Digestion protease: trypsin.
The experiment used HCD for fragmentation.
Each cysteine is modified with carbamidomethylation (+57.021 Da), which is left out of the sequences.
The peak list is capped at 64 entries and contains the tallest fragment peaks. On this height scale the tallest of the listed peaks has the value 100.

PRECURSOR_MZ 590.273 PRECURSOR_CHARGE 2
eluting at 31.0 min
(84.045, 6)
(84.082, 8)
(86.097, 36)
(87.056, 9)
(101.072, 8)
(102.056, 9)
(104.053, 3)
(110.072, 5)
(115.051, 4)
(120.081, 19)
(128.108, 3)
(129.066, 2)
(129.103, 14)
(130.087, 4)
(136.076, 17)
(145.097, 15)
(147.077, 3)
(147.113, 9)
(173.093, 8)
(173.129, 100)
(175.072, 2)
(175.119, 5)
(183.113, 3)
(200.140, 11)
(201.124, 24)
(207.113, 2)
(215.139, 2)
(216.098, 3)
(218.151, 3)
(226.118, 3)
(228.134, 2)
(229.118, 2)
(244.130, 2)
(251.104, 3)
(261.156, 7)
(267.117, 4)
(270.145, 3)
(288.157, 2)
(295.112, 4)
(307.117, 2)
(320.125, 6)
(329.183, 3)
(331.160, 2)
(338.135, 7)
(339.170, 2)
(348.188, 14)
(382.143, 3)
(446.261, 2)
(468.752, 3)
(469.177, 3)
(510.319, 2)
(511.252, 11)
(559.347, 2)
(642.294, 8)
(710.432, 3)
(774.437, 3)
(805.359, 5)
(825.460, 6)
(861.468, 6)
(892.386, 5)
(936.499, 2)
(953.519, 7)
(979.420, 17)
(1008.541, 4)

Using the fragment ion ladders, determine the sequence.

The precursor ion at m/z 590.273 carries charge 2+, so its neutral mass is 1178.531 Da.

From a start of water plus a proton (19.018), the y ions read from the C-terminal end:
y1 147.113: +128.095 = K
y2 261.156: +114.043 = N
y3 348.188: +87.032 = S
y4 511.252: +163.064 = Y
y5 642.294: +131.042 = M
y6 805.359: +163.065 = Y
y7 892.386: +87.027 = S
y8 979.420: +87.034 = S
What is left from the last y ion to MH+: 200.12 = a gap that may be L/I + S, or T + V (this step gives no order)

The b-ion series, read from the N-terminus, with a start of 1.007 (one proton):
b2 201.124: +200.117 = a gap that may be L/I + S, or T + V (this step gives no order)
b3 288.157: +87.033 = S

Partial sequence: [200.117 Da]SSYMYSNK.

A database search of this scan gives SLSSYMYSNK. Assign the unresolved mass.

Gap 200.117 -> SL (200.116)
Its calculated mass is 1178.528 Da, and the precursor gives 1178.531.

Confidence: firm, 99%
Peak annotations:
- a2, 173.13
- imm L/I, 86.10
- b2, 201.12
- y8, 979.42
- imm Y, 136.08
- y1-H2O, 129.10
- y3, 348.19
- y4, 511.25
- y1, 147.11
- imm N, 87.06
- y5, 642.29
- imm K-NH3, 84.08
- y2, 261.16
- internal-SSY, 338.14
- internal-SSY-H2O, 320.13
- y6, 805.36
- y7, 892.39
- y1-NH3, 130.09
- internal-YM, 295.11
- internal-YM-CO, 267.12
- internal-SY, 251.10
- imm M, 104.05
- internal-SS-CO, 147.08
- internal-SYM, 382.14
- b2-H2O, 183.11
- internal-SSYM, 469.18
- b3-H2O, 270.15
- y3-NH3, 331.16
- b3, 288.16
- y2-NH3, 244.13
- internal-SS, 175.07
Further peaks fit a co-eluting peptide: TAFSSQLVEAK/2 at m/z 590.82, with b2 173.09, y2 218.15, y4 446.26, y5 559.35, y7 774.44, y8 861.47, y9 1008.54